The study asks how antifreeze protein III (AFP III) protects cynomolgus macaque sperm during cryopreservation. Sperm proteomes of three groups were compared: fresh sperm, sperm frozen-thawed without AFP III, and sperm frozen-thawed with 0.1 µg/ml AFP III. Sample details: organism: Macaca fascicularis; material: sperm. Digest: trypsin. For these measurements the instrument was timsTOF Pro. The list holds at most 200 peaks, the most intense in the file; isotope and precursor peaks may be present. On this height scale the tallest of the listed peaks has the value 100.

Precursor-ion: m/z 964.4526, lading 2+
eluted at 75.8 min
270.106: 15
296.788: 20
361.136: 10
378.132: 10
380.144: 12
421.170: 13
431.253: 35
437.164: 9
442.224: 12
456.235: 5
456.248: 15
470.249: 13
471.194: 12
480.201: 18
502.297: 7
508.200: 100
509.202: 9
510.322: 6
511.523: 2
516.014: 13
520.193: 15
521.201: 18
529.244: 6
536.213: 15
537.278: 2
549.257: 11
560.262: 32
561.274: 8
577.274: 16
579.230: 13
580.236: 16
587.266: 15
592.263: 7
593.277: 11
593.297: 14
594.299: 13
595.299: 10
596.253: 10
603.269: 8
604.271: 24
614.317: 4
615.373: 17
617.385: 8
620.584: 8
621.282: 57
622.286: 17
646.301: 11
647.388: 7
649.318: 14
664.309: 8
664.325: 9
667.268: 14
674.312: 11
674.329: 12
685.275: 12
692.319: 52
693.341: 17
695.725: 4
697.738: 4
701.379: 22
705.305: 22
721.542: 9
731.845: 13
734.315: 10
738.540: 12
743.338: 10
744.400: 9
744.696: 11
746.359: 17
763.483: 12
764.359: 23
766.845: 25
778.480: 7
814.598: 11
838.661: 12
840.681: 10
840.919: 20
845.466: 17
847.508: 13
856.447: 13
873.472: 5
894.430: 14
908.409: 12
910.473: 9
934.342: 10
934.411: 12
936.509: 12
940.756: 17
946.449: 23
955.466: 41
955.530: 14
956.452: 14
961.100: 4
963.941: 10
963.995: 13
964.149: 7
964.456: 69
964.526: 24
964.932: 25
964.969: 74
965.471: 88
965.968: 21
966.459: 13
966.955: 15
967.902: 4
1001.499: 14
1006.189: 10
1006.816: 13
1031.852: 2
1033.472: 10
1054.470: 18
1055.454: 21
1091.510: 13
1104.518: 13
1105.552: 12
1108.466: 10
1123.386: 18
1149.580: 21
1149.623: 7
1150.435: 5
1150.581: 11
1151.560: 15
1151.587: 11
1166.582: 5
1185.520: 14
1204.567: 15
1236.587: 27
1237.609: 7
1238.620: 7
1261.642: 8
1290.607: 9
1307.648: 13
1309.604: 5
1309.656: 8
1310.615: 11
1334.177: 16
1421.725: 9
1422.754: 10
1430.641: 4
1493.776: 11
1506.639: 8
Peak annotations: 431.253: y4; 502.297: y5 +A; 615.373: y6 +I; 873.472: y8 +EE; 1149.580: y10 +FE; 1236.587: y11 +S; 1307.648: y12 +A; 380.144: b3 +SYE; 437.164: b4 +G; 508.200: b5 +A; 621.282: b6 +L; 692.319: b7 +A; 1055.454: b10 +SFE; 856.447: y8-NH3; 1290.607: y12-NH3; 603.269: b6-H2O; 674.312: b7-H2O; 908.409: b9-H2O; 664.325: a7; 955.466: p-H2O^2+; 964.456: p^2+; 421.170: internal YEGA; 442.224: internal EIAQ; 509.202: b5 13C; 622.286: b6 13C; 1150.581: y10 13C; 1151.587: y10 13C2
Leading candidate: SYEGALASFEEEIAQVGK
How sure: 90%
Mods: none | Chemical formula: C85H130N20O31 | Calculated monoisotopic mass: 1926.9211 Da | Mass error: -15.8 ppm | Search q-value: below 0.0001 | Observed mass: 1926.891 Da | Residues the ladder does not order: S1-E3, F9-E10, Q15-K18